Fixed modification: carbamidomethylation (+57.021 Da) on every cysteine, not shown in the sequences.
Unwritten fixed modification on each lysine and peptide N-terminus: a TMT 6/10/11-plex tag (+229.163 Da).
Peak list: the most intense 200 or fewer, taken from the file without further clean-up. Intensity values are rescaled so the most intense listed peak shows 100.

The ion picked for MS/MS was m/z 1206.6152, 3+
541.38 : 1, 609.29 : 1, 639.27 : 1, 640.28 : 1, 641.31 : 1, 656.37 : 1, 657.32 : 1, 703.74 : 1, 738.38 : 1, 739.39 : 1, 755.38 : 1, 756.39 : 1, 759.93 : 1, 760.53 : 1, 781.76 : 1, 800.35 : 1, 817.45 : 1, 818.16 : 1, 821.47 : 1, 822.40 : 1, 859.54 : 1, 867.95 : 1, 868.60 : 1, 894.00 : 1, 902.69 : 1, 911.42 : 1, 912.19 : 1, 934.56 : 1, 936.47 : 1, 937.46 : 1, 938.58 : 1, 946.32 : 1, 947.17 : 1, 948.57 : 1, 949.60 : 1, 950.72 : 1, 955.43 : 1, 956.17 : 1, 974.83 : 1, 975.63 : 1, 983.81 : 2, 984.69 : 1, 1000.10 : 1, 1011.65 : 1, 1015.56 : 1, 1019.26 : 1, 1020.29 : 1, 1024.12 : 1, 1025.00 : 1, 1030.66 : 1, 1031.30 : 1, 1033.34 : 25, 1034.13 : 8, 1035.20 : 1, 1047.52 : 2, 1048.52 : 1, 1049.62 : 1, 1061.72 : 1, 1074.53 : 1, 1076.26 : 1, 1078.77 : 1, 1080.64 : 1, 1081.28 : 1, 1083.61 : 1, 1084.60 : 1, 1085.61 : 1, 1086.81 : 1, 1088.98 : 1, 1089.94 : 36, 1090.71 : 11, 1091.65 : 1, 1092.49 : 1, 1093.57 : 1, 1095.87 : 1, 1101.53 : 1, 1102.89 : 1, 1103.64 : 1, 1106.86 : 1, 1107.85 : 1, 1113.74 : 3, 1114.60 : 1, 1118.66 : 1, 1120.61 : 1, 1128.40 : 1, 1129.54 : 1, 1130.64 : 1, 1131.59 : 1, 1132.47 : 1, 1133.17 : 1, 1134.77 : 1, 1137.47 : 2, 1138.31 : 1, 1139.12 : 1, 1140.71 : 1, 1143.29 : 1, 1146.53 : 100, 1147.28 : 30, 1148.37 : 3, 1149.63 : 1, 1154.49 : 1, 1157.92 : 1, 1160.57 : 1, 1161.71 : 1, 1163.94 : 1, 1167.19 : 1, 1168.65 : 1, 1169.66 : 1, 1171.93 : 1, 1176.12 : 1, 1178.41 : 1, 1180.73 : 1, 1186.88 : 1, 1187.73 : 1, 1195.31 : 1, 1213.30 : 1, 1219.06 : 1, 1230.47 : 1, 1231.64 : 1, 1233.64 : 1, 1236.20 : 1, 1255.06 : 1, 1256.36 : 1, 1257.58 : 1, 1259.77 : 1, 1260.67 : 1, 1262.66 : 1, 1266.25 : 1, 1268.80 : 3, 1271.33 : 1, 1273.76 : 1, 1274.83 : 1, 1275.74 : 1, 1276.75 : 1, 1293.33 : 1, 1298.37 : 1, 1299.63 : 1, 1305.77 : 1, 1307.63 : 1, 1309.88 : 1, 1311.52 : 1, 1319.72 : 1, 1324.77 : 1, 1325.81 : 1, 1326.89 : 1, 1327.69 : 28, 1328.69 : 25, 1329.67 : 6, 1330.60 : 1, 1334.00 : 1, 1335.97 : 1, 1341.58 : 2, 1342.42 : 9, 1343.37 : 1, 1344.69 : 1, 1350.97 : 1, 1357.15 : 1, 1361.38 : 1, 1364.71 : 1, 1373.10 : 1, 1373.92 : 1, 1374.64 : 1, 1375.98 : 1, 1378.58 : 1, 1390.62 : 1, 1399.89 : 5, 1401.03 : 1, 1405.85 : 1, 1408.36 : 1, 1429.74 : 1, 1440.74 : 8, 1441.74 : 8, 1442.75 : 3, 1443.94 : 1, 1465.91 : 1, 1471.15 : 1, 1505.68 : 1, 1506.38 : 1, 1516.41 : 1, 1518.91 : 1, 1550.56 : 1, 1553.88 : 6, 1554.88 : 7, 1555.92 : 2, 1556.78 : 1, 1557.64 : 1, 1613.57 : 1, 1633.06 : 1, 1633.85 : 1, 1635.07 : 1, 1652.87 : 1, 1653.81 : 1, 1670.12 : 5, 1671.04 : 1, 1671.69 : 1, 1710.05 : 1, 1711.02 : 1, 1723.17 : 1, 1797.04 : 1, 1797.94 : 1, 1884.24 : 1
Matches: {"HLEEPLSLQELDTSSGVLLPFFDPDTNIVY": "probable"}
Mods: only the fixed ones | Chemical formula: C163[13C]4H254N35[15N]O53 | Theoretical neutral mass: 3616.8392 Da | Error: -4.2 ppm | Explained intensity: 59% | Protein match: Coronin-1A (Coro1a, Q91ZN1) | Peptide ends: one end was not made by the enzyme | Order not fixed by the main ion series: H1-V17, P20-Y30
Ion assignments:
1146.53  b19^2+
1089.94  b18^2+
1327.69  y11
1033.34  b17^2+
1328.69  y11 M+1
1441.74  y12 M+1
1440.74  y12
1554.88  y13 M+1
1553.88  y13

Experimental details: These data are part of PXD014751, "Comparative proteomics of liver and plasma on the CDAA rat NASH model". Sample species: Rattus norvegicus. Conditions of this sample: strain: Han Wistar (RjHan:WI); time: 12 weeks on diet; diet: CDAA and CSAA animals mixed in one TMT plex. The digesting enzyme was trypsin. Instrument: Orbitrap Fusion Lumos (fragmentation by CID). Fragments were measured at unit resolution, so match them within 0.5 m/z.